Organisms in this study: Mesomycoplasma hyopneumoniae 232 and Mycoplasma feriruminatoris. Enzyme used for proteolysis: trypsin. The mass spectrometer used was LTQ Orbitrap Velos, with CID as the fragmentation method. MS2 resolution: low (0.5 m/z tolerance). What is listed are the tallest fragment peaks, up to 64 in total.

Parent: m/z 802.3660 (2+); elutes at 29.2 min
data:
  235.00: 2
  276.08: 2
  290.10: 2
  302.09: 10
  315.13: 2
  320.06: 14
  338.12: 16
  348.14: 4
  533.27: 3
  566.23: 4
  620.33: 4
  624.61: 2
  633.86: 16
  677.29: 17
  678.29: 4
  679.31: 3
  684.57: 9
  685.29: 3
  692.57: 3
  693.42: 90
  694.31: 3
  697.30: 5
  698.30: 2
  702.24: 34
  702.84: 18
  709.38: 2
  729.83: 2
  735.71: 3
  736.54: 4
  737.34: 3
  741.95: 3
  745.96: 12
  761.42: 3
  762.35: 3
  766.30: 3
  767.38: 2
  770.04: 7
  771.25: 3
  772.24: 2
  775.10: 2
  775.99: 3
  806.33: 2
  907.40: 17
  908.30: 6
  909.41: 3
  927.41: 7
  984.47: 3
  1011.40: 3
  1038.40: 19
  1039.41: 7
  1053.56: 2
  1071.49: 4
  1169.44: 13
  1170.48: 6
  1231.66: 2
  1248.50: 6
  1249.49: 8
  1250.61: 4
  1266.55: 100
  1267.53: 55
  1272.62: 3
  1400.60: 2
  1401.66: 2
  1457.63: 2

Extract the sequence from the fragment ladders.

At charge 2+, a precursor m/z of 802.3660 gives a neutral mass of 1602.717 Da.

Here is the y series, read from the C-terminus and starting from water plus a proton (19.018):
y? 533.27: +514.25 = residues left unassigned
y? 620.33: +87.06 = S
y? 677.29: +56.96 = G
y? 806.33: +129.04 = E
y? 907.40: +101.07 = T
y? 1038.40: +131.00 = M
y? 1169.44: +131.04 = M
y? 1266.55: +97.11 = P
What remains between the final y ion and the whole peptide (MH+)? 337.17 = residues left unassigned

b ladder from the N-terminus, baseline proton = 1.007:
b? 338.12: +337.11 = residues left unassigned
b? 566.23: +228.11 = a gap that could be D + L/I, or E + V, or M + P, or N + N
b? 697.30: +131.07 = M
b? 927.41: +230.11 = a gap that could be D + D, or E + T, or M + V
b? 984.47: +57.06 = G
b? 1071.49: +87.02 = S
b? 1272.62: +201.13 = a gap that could be N + S
b? 1400.60: +127.98 = K/Q
b? 1457.63: +57.03 = G
The gap from the last b ion to the whole peptide (MH+, less water) is 128.08, which corresponds to K/Q

That gives [gap 337.11]PMMTEGS[gap 201.13](K/Q)G(K/Q); these steps do not settle the rest.

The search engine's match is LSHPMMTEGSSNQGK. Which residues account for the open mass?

337.11 = LSH (calculated 337.175)
201.13 = SN (calculated 201.075)
Whole peptide: calculated 1602.713 Da, measured 1602.717.

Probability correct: 99%
Marked peaks: [(1266.55, "y12"), (693.42, "y13-H2O++"), (1267.53, "y12 isotope"), (702.24, "y13++"), (1038.40, "y10"), (907.40, "y9"), (677.29, "y7"), (338.12, "b3"), (633.86, "y12++"), (320.06, "b3-H2O"), (1169.44, "y11"), (745.96, "y14++"), (1249.49, "y12-NH3"), (1039.41, "y10 isotope"), (927.41, "b8"), (1170.48, "y11 isotope"), (908.30, "y9 isotope"), (1248.50, "y12-H2O"), (697.30, "b6"), (566.23, "b5"), (620.33, "y6"), (1250.61, "y12-NH3 isotope"), (678.29, "y7 isotope"), (1071.49, "b10"), (1272.62, "b12"), (533.27, "y5"), (984.47, "b9"), (315.13, "y3-NH3"), (1400.60, "b13"), (806.33, "y8"), (1053.56, "b10-H2O"), (1457.63, "b14"), (1401.66, "b13 isotope"), (698.30, "b6 isotope")]